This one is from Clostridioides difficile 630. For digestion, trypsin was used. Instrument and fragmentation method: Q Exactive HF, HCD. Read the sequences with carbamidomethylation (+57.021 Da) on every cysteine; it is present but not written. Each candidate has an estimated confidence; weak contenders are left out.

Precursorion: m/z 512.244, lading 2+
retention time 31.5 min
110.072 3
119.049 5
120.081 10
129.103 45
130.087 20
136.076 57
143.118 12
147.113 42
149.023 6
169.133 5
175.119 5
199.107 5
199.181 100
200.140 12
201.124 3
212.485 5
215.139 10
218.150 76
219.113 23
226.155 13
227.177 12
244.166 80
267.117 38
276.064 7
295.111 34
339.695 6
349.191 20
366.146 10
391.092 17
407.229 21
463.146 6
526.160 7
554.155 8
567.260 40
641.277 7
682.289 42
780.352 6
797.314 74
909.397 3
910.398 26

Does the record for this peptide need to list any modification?
Yes. Modification list: deamidation on N4.

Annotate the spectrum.
| m/z | ion |
|---|---|
| 129.103 | y1-H2O |
| 130.087 | y1-NH3 |
| 136.076 | Imm-Y |
| 147.113 | y1 |
| 199.181 | a2 |
| 226.155 | y2-H2O |
| 227.177 | b2 |
| 244.166 | y2 |
| 276.064 | internal N[Deamidated]C |
| 391.092 | internal DN[Deamidated]C |
| 407.229 | y3 |
| 554.155 | internal DN[Deamidated]CY |
| 567.260 | y4 |
| 682.289 | y5 |
| 797.314 | y6 |
| 910.398 | y7 |

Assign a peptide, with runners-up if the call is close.
IIDN[Deamidated]CYPK
Posterior probability: 0.99

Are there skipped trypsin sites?
Zero missed sites.